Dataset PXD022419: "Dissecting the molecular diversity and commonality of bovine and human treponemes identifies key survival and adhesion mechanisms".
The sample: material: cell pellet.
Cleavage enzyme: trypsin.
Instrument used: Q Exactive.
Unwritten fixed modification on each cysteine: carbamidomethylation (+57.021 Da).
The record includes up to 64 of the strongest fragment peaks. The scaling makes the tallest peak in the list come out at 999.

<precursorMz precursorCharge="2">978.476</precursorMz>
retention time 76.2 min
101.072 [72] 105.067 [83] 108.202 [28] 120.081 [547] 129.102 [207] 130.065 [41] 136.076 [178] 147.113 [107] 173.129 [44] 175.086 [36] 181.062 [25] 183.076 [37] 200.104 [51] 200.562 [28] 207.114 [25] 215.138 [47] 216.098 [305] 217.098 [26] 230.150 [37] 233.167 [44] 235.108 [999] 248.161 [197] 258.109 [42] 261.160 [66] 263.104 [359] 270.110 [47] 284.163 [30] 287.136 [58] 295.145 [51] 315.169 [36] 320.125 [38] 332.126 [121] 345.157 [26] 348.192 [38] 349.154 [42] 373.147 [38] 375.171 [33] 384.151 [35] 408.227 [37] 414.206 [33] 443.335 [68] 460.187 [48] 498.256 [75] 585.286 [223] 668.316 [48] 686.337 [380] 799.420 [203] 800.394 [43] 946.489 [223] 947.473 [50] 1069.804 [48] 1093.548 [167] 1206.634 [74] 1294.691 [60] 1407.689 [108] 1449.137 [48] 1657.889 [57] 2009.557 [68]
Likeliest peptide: DFSQANSLFFLTSSYTK 0.99
Mods: none
Molecular formula: C90H130N20O29
Intensity explained: 80%
Backbone bonds with an ion: 10 of 16
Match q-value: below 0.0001
Order not shown by the fragments: D1-F2, S3-S7, S14-Y15
Peaks accounted for: 147.113 is y1, 248.161 is y2, 498.256 is y4, 585.286 is y5, 686.337 is y6, 799.420 is y7, 946.489 is y8, 1093.548 is y9, 1206.634 is y10, 263.104 is b2, 129.102 is y1-H2O, 230.150 is y2-H2O, 668.316 is y6-H2O, 332.126 is b3-H2O, 460.187 is b4-H2O, 235.108 is a2, 200.104 is internal QA, 215.138 is internal LT, 216.098 is internal SQ, 233.167 is internal LF-CO, 261.160 is internal LF, 287.136 is internal SQA, 295.145 is internal FF, 315.169 is internal NSL, 348.192 is internal SLF, 408.227 is internal LFF, 101.072 is Imm-Q, 120.081 is Imm-F, 136.076 is Imm-Y